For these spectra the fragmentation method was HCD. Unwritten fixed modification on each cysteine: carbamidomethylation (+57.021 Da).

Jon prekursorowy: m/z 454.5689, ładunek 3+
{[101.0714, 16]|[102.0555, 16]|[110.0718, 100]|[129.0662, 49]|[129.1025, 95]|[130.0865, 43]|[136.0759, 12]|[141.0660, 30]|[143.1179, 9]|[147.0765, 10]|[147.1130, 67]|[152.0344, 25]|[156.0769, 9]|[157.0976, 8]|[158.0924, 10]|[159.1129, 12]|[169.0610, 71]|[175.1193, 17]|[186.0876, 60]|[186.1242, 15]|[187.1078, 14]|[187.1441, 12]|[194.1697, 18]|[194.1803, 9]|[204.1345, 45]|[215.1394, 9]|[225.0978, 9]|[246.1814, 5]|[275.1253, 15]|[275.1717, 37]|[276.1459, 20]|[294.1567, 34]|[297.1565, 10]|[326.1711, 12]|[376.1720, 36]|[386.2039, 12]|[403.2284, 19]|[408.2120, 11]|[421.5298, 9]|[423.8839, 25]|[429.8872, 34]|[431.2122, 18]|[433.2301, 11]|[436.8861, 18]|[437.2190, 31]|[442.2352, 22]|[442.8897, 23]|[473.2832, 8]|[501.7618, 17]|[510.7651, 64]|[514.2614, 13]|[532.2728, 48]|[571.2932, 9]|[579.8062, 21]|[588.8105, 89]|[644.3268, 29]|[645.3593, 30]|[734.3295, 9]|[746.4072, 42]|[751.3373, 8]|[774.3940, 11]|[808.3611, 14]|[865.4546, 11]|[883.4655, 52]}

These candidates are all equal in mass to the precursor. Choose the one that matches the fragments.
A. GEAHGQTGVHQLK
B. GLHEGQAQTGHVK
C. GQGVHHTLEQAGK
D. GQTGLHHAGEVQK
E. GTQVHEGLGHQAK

C fits best.

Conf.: confident, 99%
What each peak is: imm H (110.07) | y1-H2O+ (129.10) | y11++ (588.81) | b2-NH3+ (169.06) | y1+ (147.11) | y9++ (510.77) | b2+ (186.09) | y8+ (883.47) | int AG (129.07) | y5+ (532.27) | y2+ (204.13) | y1-NH3+ (130.09) | y7+ (746.41) | y3+ (275.17) | int HHT (376.17) | int GVH (294.16) | y6+ (645.36) | y12-NH3++ (644.33) | y8++ (442.24) | y11-H2O++ (579.81) | y4+ (403.23) | int GVHH (431.21) | y9-H2O++ (501.76) | imm E (102.06) | imm Q (101.07) | int HH (275.13) | y2-H2O+ (186.12) | y2-NH3+ (187.11) | y5-H2O+ (514.26) | y4-NH3+ (386.20) | int TL-CO (187.14) | y8-H2O++ (433.23) | y8-H2O+ (865.45) | a2+ (158.09) | b3-H2O+ (225.10) | int TL (215.14) | int GV (157.10)